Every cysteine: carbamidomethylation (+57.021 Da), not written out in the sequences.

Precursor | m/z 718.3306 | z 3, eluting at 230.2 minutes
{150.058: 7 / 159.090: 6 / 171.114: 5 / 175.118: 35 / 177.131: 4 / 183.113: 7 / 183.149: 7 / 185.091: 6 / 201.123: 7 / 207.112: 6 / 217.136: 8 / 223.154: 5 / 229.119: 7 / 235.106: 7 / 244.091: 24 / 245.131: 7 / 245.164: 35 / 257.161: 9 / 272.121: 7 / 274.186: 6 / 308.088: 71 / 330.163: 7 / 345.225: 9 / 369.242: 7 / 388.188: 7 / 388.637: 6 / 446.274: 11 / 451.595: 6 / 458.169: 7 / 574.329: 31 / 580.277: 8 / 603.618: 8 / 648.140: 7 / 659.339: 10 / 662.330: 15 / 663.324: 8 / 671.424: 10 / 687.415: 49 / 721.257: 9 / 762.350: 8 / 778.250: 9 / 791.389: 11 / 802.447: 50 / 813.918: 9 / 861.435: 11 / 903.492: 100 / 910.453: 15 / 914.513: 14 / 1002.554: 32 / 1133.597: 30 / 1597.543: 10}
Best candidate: DVCQDCIQMVTDIQTAVR as its M+1 isotope
ID confidence: highly likely
Modified residues: only the fixed ones | Molecular formula: C86H146N26O32S3 | From protein: Prosaposin (PSAP, P07602) | Location: 196-213 | Measured neutral mass: 2151.970 Da (M+1 peak) | Order not shown by the fragments: D1-C6, I7-Q8
Annotation: y8+ = 903.49 | y7+ = 802.45 | y6+ = 687.42 | y1+ = 175.12 | y9+ = 1002.55 | y5+ = 574.33 | y10+ = 1133.60 | internal-QD = 244.09 | y4+ = 446.27 | y3+ = 345.23 | y2-NH3+ = 257.16 | b6+ = 778.25 | internal-TDI = 330.16 | internal-DI = 229.12 | internal-VT = 201.12 | internal-VT-H2O = 183.11 | y2+ = 274.19 | internal-AV = 171.11

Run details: The sample analysed here came from Homo sapiens. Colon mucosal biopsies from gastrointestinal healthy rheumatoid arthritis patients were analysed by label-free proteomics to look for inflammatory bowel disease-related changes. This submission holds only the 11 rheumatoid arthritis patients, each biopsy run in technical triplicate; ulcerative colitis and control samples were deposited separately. Conditions of this sample: material: colon mucosa biopsy; clinical group: rheumatoid arthritis, gastrointestinal healthy; method: label-free LC-MS/MS, Q Exactive Plus, positive DDA. Fragmentation mode: HCD.